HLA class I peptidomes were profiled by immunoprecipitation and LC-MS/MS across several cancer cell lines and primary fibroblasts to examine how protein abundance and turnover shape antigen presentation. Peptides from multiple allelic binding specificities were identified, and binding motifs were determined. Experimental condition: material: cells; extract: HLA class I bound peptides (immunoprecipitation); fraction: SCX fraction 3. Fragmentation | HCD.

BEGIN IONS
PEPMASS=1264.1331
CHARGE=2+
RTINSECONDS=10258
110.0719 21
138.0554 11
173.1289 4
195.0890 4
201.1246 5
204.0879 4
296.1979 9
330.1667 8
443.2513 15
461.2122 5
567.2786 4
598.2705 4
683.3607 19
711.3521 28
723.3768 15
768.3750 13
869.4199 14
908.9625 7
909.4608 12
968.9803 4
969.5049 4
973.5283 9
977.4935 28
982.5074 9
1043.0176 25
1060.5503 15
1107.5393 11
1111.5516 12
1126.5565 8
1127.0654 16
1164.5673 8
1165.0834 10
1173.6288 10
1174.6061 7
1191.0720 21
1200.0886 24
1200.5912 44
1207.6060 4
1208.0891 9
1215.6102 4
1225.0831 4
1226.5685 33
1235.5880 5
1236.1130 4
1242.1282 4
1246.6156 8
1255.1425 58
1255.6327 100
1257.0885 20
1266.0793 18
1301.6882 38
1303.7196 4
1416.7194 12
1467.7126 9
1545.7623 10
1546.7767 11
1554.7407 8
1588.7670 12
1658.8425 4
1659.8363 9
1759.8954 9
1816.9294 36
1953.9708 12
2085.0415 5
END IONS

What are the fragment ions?
110.0719  imm(H)
173.1289  a2
195.0890  HG internal
201.1246  b2
296.1979  b3-18
330.1667  SIE internal
443.2513  b4
567.2786  y4
711.3521  b6
723.3768  y5
768.3750  b7
869.4199  b8
908.9625  y15^2+
909.4608  y15^2+ iso1
968.9803  y16-17^2+
973.5283  y7
977.4935  y16^2+
982.5074  b9
1043.0176  y17^2+
1060.5503  y8
1107.5393  y18^2+
1111.5516  b10
1126.5565  b19^2+
1127.0654  b19^2+ iso1
1173.6288  y9
1191.0720  b20^2+
1207.6060  y20^2+
1226.5685  b11
1255.1425  p-18^2+
1255.6327  p-17^2+
1301.6882  y10
1416.7194  y11
1467.7126  b13
1545.7623  y12
1546.7767  y12 iso1
1554.7407  b14
1658.8425  y13
1759.8954  y14
1816.9294  y15
1953.9708  y16
2085.0415  y17

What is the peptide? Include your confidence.
- ISIEMHGTLEDQLSHLRQYEK (high)

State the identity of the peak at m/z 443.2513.
m/z 443.2513: b4, the first 4 residues (ISIE), charge 1+.

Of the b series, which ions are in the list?
b2, b4, b6, b7, b8, b9, b10, b11, b13, b14, b19 and b20.

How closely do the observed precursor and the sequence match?
The expected m/z is 1264.1341, making the error -0.8 ppm.